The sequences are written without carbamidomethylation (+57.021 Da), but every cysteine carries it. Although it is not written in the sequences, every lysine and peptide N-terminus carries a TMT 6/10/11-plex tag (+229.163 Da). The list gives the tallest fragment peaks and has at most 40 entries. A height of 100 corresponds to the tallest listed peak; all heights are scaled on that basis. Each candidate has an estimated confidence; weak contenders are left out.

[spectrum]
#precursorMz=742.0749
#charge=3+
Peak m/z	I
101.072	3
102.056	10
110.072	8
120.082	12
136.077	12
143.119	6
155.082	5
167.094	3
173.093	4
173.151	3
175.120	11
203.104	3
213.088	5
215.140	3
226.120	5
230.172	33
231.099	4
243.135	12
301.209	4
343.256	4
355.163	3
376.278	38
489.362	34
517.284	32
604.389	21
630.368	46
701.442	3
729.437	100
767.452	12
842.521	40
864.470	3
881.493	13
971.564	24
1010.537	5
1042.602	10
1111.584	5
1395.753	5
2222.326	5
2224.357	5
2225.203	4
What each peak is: 102.056 E immonium, 136.077 Y immonium, 155.082 internal AT-H2O, 173.093 internal AT, 203.104 internal TE-CO, 213.088 internal TE-H2O, 215.140 internal IE-CO, 230.172 intact tag, 231.099 internal TE, 243.135 internal IE, 301.209 b(1), 376.278 y(1), 489.362 y(2), 517.284 b(3), 604.389 y(3), 630.368 b(4), 701.442 a(5), 729.437 b(5), 767.452 y(4), 842.521 b(6), 864.470 y(5)-NH3, 881.493 y(5), 971.564 b(7), 1010.537 y(6), 1042.602 b(8), 1111.584 y(7)
Proposed peptides:
1. ATDIVIEAATENYDLK (99%)
Monoisotopic mass: 2223.2040 Da
Error: -0.5 ppm
Organism: Cupriavidus necator
Observed mass: 2223.203 Da
Order taken from the database: T2-D3

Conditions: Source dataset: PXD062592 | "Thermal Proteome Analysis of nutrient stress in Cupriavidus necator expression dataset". The sample was sourced from Cupriavidus necator H16. Conditions of this sample: strain: H16; material: cells. Enzyme used for proteolysis: trypsin. Data were collected on Q Exactive. Fragment m/z values are singly charged equivalents where a charge could be assigned, and as recorded otherwise.